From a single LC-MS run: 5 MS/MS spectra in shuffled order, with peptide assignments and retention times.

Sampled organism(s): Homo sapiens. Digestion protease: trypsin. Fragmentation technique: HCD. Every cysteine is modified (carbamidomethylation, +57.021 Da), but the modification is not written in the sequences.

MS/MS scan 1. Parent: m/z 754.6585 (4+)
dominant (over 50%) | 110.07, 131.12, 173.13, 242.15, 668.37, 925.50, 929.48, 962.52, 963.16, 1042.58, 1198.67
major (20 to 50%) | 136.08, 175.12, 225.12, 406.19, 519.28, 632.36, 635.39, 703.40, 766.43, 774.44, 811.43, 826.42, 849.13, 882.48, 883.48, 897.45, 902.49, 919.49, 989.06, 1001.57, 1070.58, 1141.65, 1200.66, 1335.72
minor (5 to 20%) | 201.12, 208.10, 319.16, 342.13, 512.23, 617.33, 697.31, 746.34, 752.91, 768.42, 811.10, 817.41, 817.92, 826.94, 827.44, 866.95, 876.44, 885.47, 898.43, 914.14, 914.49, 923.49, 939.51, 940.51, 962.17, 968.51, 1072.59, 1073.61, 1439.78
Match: LQETLGPHYVLLSSAAHGVLYMSLFIR - almost certain
Peak assignments: 110.07 immonium H, 136.08 immonium Y, 173.13 int. LS-CO, 175.12 y1, 201.12 int. LS, 225.12 b2-NH3, 242.15 b2, 617.33 b11-H2O(2+), 635.39 y5, 668.37 y11(2+), 766.43 y6, 811.10 y22(3+), 811.43 y22(3+) iso1, 817.92 y15-NH3(2+), 826.42 y15(2+), 876.44 b8, 882.48 y24(3+), 925.50 y25(3+), 929.48 y7, 939.51 y17(2+), 989.06 y18(2+), 1042.58 y8, 1070.58 y19(2+), 1141.65 y9, 1198.67 y10, 1335.72 y11
tR = 65.3 min

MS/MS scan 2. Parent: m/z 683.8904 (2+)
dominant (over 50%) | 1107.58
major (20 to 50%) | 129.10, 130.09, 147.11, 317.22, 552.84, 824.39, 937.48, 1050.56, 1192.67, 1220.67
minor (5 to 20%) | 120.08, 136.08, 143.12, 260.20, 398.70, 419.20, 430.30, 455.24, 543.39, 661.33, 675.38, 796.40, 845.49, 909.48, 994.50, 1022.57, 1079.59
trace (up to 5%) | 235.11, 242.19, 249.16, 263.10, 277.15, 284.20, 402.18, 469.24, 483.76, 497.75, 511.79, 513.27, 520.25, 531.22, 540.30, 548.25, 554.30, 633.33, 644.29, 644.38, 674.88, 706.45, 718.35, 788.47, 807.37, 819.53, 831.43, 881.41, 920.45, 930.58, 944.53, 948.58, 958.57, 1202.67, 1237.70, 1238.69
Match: FDRELYLLGIK - almost certain
Peak assignments: 120.08 immonium F, 129.10 y1-H2O, 130.09 y1-NH3, 136.08 immonium Y, 147.11 y1, 235.11 a2, 242.19 y2-H2O, 249.16 int. LY-CO, 260.20 y2, 263.10 b2, 277.15 int. LY, 284.20 int. LLG, 317.22 y3, 402.18 b3-NH3, 419.20 b3, 430.30 y4, 469.24 b7(2+), 520.25 a4, 531.22 b4-NH3, 543.39 y5, 548.25 b4, 552.84 y9(2+), 554.30 b9(2+), 633.33 a5, 661.33 b5, 674.88 parent-H2O(2+), 675.38 parent-NH3(2+), 706.45 y6, 796.40 a6, 807.37 b6-NH3, 819.53 y7, 824.39 b6, 909.48 a7, 920.45 b7-NH3, 937.48 b7, 948.58 y8, 1022.57 a8, 1050.56 b8, 1079.59 a9, 1107.58 b9, 1192.67 a10, 1220.67 b10
tR = 44.8 min

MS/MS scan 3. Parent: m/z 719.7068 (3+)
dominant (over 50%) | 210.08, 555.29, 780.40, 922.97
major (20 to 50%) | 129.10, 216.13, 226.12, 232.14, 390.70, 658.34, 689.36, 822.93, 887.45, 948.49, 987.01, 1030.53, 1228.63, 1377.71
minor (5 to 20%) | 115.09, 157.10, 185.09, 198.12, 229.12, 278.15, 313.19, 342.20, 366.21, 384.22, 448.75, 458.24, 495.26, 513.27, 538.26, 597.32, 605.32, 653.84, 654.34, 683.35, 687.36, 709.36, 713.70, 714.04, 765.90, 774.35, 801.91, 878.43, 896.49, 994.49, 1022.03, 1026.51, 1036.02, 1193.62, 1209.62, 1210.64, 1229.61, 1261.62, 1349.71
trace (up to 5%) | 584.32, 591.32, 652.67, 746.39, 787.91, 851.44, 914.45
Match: PSKAENLRPSEPAPQPPEGR - almost certain
Peak assignments: 157.10 b3(2+), 185.09 b2, 198.12 int. PQ-CO, 216.13 int. SK, 226.12 int. PQ, 232.14 y2, 278.15 y5(2+), 313.19 b3, 366.21 b4-H2O, 384.22 b4, 390.70 y7(2+), 448.75 b8(2+), 458.24 y4, 495.26 b5-H2O, 513.27 b5, 538.26 y5-NH3, 555.29 y5, 605.32 b11(2+), 653.84 b12(2+), 654.34 b12(2+) iso1, 658.34 y18(3+), 683.35 y6, 687.36 y19(3+), 689.36 b13(2+), 709.36 y13(2+), 713.70 parent-H2O(3+), 714.04 parent-NH3(3+), 765.90 y14(2+), 780.40 y7, 801.91 b15(2+), 822.93 y15(2+), 851.44 y8, 878.43 y16-H2O(2+), 887.45 y16(2+), 896.49 b8, 914.45 y17-NH3(2+), 922.97 y17(2+), 948.49 y9, 987.01 y18(2+), 1022.03 y19-NH3(2+), 1030.53 y19(2+), 1209.62 b11, 1261.62 y12, 1377.71 b13
tR = 26.8 min

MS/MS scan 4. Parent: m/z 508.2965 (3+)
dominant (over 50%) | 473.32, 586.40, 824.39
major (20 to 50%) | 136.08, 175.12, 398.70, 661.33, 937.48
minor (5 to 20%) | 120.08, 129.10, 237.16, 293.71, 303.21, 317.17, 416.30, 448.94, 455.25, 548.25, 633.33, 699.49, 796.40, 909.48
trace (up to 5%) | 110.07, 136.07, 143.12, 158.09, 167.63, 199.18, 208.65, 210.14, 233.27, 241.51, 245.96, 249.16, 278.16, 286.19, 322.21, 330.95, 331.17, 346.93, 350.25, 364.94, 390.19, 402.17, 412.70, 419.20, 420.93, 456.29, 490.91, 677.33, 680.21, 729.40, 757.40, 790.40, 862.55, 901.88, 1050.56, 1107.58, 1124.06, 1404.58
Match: FDRELYLLGIKR - almost certain
Peak assignments: 120.08 immonium F, 136.08 immonium Y, 158.09 y1-NH3, 175.12 y1, 208.65 y3(2+), 237.16 y4(2+), 286.19 y2-NH3, 293.71 y5(2+), 303.21 y2, 331.17 b5(2+), 350.25 y6(2+), 402.17 b3-NH3, 412.70 b6(2+), 416.30 y3, 419.20 b3, 420.93 y10(3+), 456.29 y4-NH3, 473.32 y4, 548.25 b4, 586.40 y5, 633.33 a5, 661.33 b5, 699.49 y6, 796.40 a6, 824.39 b6, 862.55 y7, 909.48 a7, 937.48 b7, 1050.56 b8, 1107.58 b9
tR = 42.5 min

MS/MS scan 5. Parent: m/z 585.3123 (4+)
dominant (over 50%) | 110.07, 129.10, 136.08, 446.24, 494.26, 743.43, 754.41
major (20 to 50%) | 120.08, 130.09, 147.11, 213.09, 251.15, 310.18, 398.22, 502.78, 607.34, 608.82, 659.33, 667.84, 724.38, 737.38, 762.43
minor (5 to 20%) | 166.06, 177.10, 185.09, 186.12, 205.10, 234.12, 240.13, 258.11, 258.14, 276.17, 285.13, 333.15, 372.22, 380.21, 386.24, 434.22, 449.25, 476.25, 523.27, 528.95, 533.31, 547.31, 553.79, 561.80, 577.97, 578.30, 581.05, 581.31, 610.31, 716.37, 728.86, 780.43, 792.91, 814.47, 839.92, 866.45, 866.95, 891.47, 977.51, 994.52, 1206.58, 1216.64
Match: KGSIFKGFQEPDIHFLPSYK - almost certain
Peak assignments: 110.07 immonium H, 120.08 immonium F, 129.10 y1-H2O, 130.09 y1-NH3, 136.08 immonium Y, 147.11 y1, 177.10 int. GF-CO, 185.09 int. PS, 186.12 b2, 205.10 int. GF, 213.09 int. PD, 240.13 int. GSI-H2O, 251.15 int. IH, 258.11 int. QE, 258.14 int. GSI, 276.17 int. FK, 285.13 int. HF, 310.18 y2, 333.15 int. GFQ, 386.24 b4, 398.22 int. IHF, 446.24 y7(2+), 476.25 y4-H2O, 494.26 y4, 502.78 y8(2+), 528.95 b14(3+), 533.31 b5, 561.80 b10(2+), 577.97 b15(3+), 578.30 b15(3+) iso1, 581.05 parent-NH3(4+), 581.31 parent-NH3(4+) iso1, 607.34 y5, 608.82 y10(2+), 659.33 b12-NH3(2+), 667.84 b12(2+), 724.38 b13(2+), 728.86 y12-NH3(2+), 737.38 y12(2+), 754.41 y6, 792.91 b14(2+), 866.45 b15(2+), 866.95 b15(2+) iso1, 891.47 y7, 1216.64 y10
tR = 49.3 min